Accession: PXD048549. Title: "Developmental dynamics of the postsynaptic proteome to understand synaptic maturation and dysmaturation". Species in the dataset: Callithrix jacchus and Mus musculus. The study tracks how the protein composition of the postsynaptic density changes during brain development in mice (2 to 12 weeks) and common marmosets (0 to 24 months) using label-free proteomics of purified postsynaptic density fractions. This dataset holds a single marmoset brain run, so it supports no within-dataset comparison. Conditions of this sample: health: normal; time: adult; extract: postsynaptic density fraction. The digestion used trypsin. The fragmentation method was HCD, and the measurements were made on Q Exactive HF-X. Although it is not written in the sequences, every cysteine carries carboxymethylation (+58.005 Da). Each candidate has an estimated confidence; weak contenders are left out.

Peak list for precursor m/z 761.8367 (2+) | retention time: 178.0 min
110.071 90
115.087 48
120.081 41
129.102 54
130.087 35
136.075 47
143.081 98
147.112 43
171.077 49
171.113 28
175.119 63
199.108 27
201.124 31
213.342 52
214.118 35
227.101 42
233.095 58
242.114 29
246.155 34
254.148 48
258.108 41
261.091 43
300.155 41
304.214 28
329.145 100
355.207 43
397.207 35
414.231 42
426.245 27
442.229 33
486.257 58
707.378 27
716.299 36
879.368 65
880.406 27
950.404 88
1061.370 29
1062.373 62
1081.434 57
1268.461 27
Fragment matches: immonium H 110.071, a2 115.087, y1-H2O 129.102, y1-NH3 130.087, immonium Y 136.075, b2 143.081, y1 147.112, y2-NH3 201.124, b3 214.118, AAD internal 258.108, ADL internal 300.155, b4 329.145, y3 355.207, a5 414.231, y4 426.245, b5 442.229, y6 716.299, y7 879.368, y8 950.404, y9 1081.434
First choice: AAADLMAYCEAHAK
How sure: 0.99
Mods: only the fixed ones
Theoretical neutral mass: 1521.6592 Da
Observed mass: 1521.659 Da